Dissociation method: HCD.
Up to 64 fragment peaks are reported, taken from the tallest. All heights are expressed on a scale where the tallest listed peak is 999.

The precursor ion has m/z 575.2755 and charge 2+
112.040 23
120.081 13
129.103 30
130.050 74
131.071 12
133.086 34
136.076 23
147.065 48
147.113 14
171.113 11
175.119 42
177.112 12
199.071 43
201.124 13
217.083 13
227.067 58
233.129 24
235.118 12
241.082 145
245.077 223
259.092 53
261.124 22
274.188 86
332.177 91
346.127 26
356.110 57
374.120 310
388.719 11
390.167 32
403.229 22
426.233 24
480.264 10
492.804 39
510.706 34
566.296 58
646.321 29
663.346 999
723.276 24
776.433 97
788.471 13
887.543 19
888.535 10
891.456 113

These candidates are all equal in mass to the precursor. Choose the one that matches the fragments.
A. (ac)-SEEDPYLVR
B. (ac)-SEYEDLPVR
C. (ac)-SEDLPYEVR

C, (ac)-SEDLPYEVR.

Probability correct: 99%
Peak annotations:
130.050 → b1
136.076 → Imm-Y
175.119 → y1
217.083 → internal-ED-CO
227.067 → internal-ED-H2O
233.129 → internal-PY-CO
241.082 → b2-H2O
245.077 → internal-ED
259.092 → b2
261.124 → internal-PY
274.188 → y2
332.177 → y5++
346.127 → a3
356.110 → b3-H2O
374.120 → b3
388.719 → y6++
390.167 → internal-PYE
403.229 → y3
566.296 → y4
646.321 → y5-NH3
663.346 → y5
776.433 → y6
891.456 → y7